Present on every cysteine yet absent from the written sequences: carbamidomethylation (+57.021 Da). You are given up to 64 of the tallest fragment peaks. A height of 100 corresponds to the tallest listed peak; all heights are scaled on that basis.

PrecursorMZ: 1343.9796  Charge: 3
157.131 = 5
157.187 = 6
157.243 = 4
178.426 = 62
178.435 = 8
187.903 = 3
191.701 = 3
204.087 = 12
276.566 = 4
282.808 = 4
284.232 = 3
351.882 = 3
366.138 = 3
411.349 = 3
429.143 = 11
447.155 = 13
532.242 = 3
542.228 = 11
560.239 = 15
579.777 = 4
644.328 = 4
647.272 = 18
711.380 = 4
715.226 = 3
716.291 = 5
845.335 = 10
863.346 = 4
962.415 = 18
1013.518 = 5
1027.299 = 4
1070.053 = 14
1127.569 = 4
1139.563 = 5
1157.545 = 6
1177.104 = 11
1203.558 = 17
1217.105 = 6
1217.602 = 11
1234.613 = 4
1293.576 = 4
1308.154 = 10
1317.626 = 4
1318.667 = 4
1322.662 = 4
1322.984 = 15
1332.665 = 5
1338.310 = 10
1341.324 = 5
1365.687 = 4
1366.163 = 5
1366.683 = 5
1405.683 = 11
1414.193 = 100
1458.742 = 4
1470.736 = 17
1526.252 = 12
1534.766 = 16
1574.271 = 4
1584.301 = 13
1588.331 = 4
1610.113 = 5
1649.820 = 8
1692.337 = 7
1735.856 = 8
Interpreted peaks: 711.380: y6, 1157.545: y10, 1013.518: y18(2+), 1070.053: y19(2+) +L, 1127.569: y20(2+) +D, 1177.104: y21(2+) +V, 1234.613: y22(2+) +D, 1308.154: y23(2+) +F, 1414.193: y25(2+) +PD, 1470.736: y26(2+) +I, 1534.766: y27(2+) +Q, 1584.301: y28(2+) +V, 1692.337: y30(2+) +SE, 1735.856: y31(2+) +S, 447.155: b4, 560.239: b5 +L, 647.272: b6 +S, 863.346: b8 +SE, 962.415: b9 +V, 1203.558: b11 +QI, 1322.662: b24(2+), 1405.683: y25-17(2+), 1526.252: y27-17(2+), 429.143: b4-18, 542.228: b5-18, 716.291: b7-18, 845.335: b8-18, 1139.563: b11-64, 532.242: a5, 1338.310: precursor-17(3+)
Suggested sequence: (pyro)-QSM(ox)TLSSEVQIPDFDVDLGTILRVNDESTEGKTSYR
Certainty: fairly high, 90%
Modified residues: cyclisation to pyroglutamate on the N-terminus and oxidation on M3
Molecular formula: C171H273N45O65S
Intensity explained: 63%
Bonds covered: 16 of 35
Source protein: Apolipoprotein B-100 (APOB, P04114)
Protein positions: 1056-1091
Taxon: Homo sapiens
Measured neutral mass: 4028.917 Da

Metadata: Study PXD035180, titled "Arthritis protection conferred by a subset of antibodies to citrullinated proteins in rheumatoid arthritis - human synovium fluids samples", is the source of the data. Species sampled: Homo sapiens. Sample conditions: material: synovial fluid, immunoprecipitated; clinical group: rheumatoid arthritis. Proteins were subjected to digestion with trypsin. Spectra from Orbitrap Fusion Lumos, fragmentation method HCD.